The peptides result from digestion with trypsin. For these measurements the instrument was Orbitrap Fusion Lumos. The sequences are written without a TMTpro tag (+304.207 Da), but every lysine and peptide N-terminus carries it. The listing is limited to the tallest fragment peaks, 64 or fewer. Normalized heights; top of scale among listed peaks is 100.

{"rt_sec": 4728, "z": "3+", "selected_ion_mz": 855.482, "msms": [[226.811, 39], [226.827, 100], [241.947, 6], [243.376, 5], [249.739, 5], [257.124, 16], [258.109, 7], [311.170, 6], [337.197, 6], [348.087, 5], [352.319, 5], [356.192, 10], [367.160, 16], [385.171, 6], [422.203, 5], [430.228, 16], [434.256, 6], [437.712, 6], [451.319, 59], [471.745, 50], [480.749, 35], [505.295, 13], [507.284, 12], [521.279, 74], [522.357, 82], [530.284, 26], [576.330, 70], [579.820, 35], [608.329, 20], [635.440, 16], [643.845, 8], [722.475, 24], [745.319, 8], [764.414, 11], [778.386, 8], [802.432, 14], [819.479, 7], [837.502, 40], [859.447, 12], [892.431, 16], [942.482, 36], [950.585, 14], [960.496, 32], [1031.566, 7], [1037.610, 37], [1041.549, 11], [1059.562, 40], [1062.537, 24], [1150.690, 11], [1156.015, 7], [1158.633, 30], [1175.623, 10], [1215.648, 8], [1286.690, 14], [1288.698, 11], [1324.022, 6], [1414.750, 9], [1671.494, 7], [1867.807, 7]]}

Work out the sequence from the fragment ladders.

The neutral mass of the precursor (m/z 855.482, 3+) is 2563.424 Da.

y ladder from the C-terminus, baseline water + proton = 19.018:
y1 451.319: +432.301 = K(+304.21)
y2 522.357: +71.038 = A
y3 635.440: +113.083 = L/I
y4 722.475: +87.035 = S
y5 837.502: +115.027 = D
y6 950.585: +113.083 = L/I
y7 1037.610: +87.025 = S
y8 1150.690: +113.080 = L/I
Final y -> MH+: 1413.74 = residues left unassigned

b series, N-terminal end first, starting from the mass of a proton (1.007):
b1 434.256: +433.249 = a mass that would fit E, after taking off the terminal +304.21
b2 505.295: +71.039 = A
b3 576.330: +71.035 = A
b5 802.432: +226.102 = a gap consistent with E + P
b6 859.447: +57.015 = G
b7 960.496: +101.049 = T
b8 1059.562: +99.066 = V
b9 1158.633: +99.071 = V
b10 1215.648: +57.015 = G
b11 1286.690: +71.042 = A
b12 1414.750: +128.060 = Q

These singly charged ions give only part of the sequence: [gap 433.249]AA[gap 226.102]GTVVGAQLSLDSLAK. Read L as L or I.

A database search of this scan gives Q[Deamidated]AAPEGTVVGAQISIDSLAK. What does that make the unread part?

433.249 Da is [TMTpro]-Q[Deamidated], whose residues add up to 433.250.
226.102 Da is PE, whose residues add up to 226.095.
The peptide's calculated mass is 2563.435 Da.

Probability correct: 0.99
Interpreted peaks:
451.319,y1 +K
522.357,y2 +A
635.440,y3 +L
722.475,y4 +S
837.502,y5 +D
950.585,y6 +I
1037.610,y7 +S
1150.690,y8 +I
434.256,b1 +Q[Deamidated]
505.295,b2 +A
576.330,b3 +A
802.432,b5 +PE
859.447,b6 +G
960.496,b7 +T
1059.562,b8 +V
1158.633,b9 +V
1215.648,b10 +G
1286.690,b11 +A
1414.750,b12 +Q
942.482,b7-18
1041.549,b8-18
1031.566,a8
257.124,internal GAQ
356.192,internal VGAQ
385.171,internal PEGT